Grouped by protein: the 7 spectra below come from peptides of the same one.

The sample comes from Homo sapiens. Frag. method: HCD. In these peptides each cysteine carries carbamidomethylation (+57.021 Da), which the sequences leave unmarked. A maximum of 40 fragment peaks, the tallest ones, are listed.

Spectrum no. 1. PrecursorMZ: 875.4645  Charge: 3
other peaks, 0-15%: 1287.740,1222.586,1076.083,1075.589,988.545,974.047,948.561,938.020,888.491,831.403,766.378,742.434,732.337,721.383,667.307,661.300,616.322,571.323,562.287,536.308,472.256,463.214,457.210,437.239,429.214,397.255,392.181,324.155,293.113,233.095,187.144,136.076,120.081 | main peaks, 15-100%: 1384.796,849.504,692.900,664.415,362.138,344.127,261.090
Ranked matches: {"METIGFAVYEVPPELVGQPAVHLK": "99%"}
Explained peaks: 692.900 -> y13^2 | 1384.796 -> y13 | 664.415 -> y6 | 261.090 -> b2 | 344.127 -> b3-18 | 362.138 -> b3 | 392.181 -> int(VYE) | 1076.083 -> y20^2 iso1 | 293.113 -> int(YE) | 397.255 -> y3 | 457.210 -> b4-18 | 831.403 -> b8-18 | 233.095 -> a2 | 888.491 -> y16^2 | 1287.740 -> y12 | 948.561 -> y9 | 324.155 -> int(PPE) | 661.300 -> b6-18 | 437.239 -> int(PPEL) | 1075.589 -> y20^2 | 536.308 -> int(PPELV) | 742.434 -> y14^2 | 732.337 -> b7-18 | 938.020 -> y17^2 | 136.076 -> immonium Y | 1222.586 -> b11-18 | 120.081 -> immonium F

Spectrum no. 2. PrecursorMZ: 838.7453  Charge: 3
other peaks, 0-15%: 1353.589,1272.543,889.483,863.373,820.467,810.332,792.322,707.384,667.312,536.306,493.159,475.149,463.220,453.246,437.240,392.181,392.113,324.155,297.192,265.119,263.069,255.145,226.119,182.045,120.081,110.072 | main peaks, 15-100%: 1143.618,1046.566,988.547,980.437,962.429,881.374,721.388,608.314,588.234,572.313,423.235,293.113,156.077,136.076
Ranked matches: {"DM[Oxidation]ETIGFAVYEVPPELVGQPAVH": "99%"}
Explained peaks: 572.313 -> y11^2 | 1143.618 -> y11 | 156.077 -> y1 | 293.113 -> int(YE) | 136.076 -> immonium Y | 423.235 -> y4 | 980.437 -> b9 | 608.314 -> y6 | 1046.566 -> y10 | 588.234 -> b5-18 | 962.429 -> b9-18 | 881.374 -> b8 | 110.072 -> immonium H | 437.240 -> int(PPEL) | 392.181 -> int(VYE) | 120.081 -> immonium F | 536.306 -> int(PPELV) | 707.384 -> y7 | 810.332 -> b7 | 1272.543 -> b11 | 324.155 -> int(PPE) | 475.149 -> b4-18 | 463.220 -> int(AVYE) | 255.145 -> y2 | 263.069 -> b2 | 820.467 -> y8 | 493.159 -> b4 | 792.322 -> b7-18 | 226.119 -> int(QP) | 265.119 -> int(YE-28) | 392.113 -> b3

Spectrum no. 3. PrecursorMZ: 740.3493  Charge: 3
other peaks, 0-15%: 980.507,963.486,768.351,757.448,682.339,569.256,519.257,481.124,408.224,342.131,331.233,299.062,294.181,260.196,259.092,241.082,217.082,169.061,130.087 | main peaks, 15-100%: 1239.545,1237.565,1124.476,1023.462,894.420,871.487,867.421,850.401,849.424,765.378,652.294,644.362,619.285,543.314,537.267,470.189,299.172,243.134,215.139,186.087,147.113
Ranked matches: {"ANLPDEQVLSEEEIDENFK": "99%"}
Explained peaks: 652.294 -> y5 | 243.134 -> int(EI) | 186.087 -> b2 | 765.378 -> y6 | 894.420 -> y7 | 215.139 -> int(EI-28) | 867.421 -> b8 | 1023.462 -> y8 | 1239.545 -> y10 | 850.401 -> b8-17 | 537.267 -> y4 | 299.172 -> b3 | 147.113 -> y1 | 470.189 -> int(PDEQ) | 569.256 -> int(PDEQV) | 768.351 -> b7 | 408.224 -> y3 | 217.082 -> int(SE) | 294.181 -> y2 | 980.507 -> b9 | 682.339 -> int(PDEQVL) | 259.092 -> int(EE) | 519.257 -> y4-18 | 963.486 -> b9-17 | 241.082 -> int(EE-18) | 169.061 -> b2-17 | 130.087 -> y1-17 | 342.131 -> int(PDE)

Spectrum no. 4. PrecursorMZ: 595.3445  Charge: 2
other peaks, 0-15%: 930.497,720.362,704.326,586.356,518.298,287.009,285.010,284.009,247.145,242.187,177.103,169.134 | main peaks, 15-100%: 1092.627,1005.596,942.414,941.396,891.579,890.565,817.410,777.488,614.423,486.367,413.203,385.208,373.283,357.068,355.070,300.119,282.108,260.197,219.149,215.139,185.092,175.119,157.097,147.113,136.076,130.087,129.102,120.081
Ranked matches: {"PSDLYQIILK": "99%"}
Explained peaks: 300.119 -> b3 | 777.488 -> y6 | 1092.627 -> y9 | 1005.596 -> y8 | 157.097 -> a2 | 129.102 -> y1-18 | 260.197 -> y2 | 185.092 -> b2 | 147.113 -> y1 | 614.423 -> y5 | 817.410 -> b7 | 385.208 -> a4 | 413.203 -> b4 | 486.367 -> y4 | 282.108 -> b3-18 | 130.087 -> y1-17 | 890.565 -> y7 | 373.283 -> y3 | 136.076 -> immonium Y | 704.326 -> b6 | 518.298 -> int(LYQI) | 930.497 -> b8 | 242.187 -> y2-18

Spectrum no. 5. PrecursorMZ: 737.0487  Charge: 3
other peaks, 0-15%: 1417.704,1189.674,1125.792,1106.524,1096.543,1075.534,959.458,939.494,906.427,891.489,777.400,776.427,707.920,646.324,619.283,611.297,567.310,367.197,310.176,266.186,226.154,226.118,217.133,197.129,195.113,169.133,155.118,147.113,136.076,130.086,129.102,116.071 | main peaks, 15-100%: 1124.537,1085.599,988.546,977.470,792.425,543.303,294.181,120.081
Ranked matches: {"SGTLFRDEAFPPVPQSLGYK": "99%"}
Explained peaks: 1124.537 -> b10 | 543.303 -> y10^2 | 792.425 -> y7 | 988.546 -> y9 | 1085.599 -> y10 | 120.081 -> immonium F | 977.470 -> b9 | 294.181 -> int(PPV) | 1096.543 -> a10 | 1106.524 -> b10-18 | 147.113 -> y1 | 169.133 -> int(PV-28) | 891.489 -> y8 | 136.076 -> immonium Y | 129.102 -> y1-18 | 130.086 -> y1-17 | 367.197 -> y3 | 567.310 -> y5 | 226.118 -> int(PQ) | 197.129 -> int(PV) | 646.324 -> int(PQSLGY) | 195.113 -> int(PP) | 1417.704 -> b13 | 611.297 -> b11^2 | 959.458 -> b9-18 | 906.427 -> b8 | 310.176 -> y2

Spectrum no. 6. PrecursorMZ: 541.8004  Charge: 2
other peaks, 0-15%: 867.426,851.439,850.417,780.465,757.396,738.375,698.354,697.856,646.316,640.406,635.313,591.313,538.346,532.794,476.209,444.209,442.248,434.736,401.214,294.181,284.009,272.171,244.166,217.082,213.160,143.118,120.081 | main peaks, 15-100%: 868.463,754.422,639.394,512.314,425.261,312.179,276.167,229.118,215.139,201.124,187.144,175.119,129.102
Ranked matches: {"TLNDTLLHR": "99%"}
Explained peaks: 187.144 -> a2 | 868.463 -> y7 | 215.139 -> b2 | 175.119 -> y1 | 639.394 -> y5 | 754.422 -> y6 | 425.261 -> y3 | 312.179 -> y2 | 434.736 -> y7^2 | 538.346 -> y4 | 851.439 -> y7-17 | 444.209 -> b4 | 217.082 -> int(DT) | 532.794 -> precursor-18^2

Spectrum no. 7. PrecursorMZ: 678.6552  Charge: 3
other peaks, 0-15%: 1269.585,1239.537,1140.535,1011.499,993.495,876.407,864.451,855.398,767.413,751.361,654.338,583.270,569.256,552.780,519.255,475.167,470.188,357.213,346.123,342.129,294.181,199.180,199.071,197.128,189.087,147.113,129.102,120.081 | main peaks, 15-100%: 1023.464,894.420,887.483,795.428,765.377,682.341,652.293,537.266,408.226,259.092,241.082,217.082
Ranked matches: {"LPDEQVLSEEEIDENFK": "99%"}
Explained peaks: 652.293 -> y5 | 765.377 -> y6 | 682.341 -> b6 | 894.420 -> y7 | 537.266 -> y4 | 795.428 -> b7 | 259.092 -> int(EE) | 241.082 -> int(EE-18) | 217.082 -> int(SE) | 1023.464 -> y8 | 408.226 -> y3 | 583.270 -> b5 | 1269.585 -> b11 | 470.188 -> int(PDEQ) | 129.102 -> y1-18 | 569.256 -> int(PDEQV) | 864.451 -> b8-18 | 346.123 -> int(SEE) | 342.129 -> int(PDE) | 294.181 -> y2 | 519.255 -> y4-18 | 199.071 -> int(SE-18) | 1011.499 -> b9 | 147.113 -> y1 | 1140.535 -> b10 | 1239.537 -> y10 | 475.167 -> int(SEEE) | 189.087 -> int(SE-28) | 876.407 -> y7-18 | 993.495 -> b9-18 | 120.081 -> immonium F

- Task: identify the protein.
  Calpain-1 catalytic subunit (CAPN1, P07384).

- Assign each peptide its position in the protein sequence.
  SGTLFRDEAFPPVPQSLGYK (52-71), TLNDTLLHR (125-133), PSDLYQIILK (231-240), DMETIGFAVYEVPPELVGQPAVH (437-459), METIGFAVYEVPPELVGQPAVHLK (438-461), ANLPDEQVLSEEEIDENFK (530-548), LPDEQVLSEEEIDENFK (532-548).

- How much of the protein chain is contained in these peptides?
  83 out of 714 residues (12%).